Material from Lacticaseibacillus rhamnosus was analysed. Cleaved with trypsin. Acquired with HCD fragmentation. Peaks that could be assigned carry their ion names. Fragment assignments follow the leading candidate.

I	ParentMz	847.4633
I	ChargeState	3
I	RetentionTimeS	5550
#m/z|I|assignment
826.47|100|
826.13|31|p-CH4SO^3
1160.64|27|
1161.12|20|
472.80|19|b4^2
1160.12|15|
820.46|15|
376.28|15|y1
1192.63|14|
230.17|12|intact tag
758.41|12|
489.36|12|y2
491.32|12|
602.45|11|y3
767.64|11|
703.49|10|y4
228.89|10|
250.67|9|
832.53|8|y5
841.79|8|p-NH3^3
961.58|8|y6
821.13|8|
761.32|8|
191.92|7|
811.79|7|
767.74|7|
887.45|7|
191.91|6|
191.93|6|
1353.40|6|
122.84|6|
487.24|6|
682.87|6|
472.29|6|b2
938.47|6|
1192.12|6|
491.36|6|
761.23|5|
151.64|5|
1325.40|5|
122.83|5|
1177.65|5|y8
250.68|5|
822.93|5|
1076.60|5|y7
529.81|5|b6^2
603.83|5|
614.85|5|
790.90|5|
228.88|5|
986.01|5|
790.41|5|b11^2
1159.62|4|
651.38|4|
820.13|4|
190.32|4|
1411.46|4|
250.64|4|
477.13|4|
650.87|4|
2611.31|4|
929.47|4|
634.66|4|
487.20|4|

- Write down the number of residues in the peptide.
  17 residues.

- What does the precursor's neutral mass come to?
  Neutral mass = 3 × (m/z − 1.00728) = 2539.368 Da.

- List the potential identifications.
    (tmt)-ELK(tmt)DGGM(ox)SATDEETLLK(tmt) (high)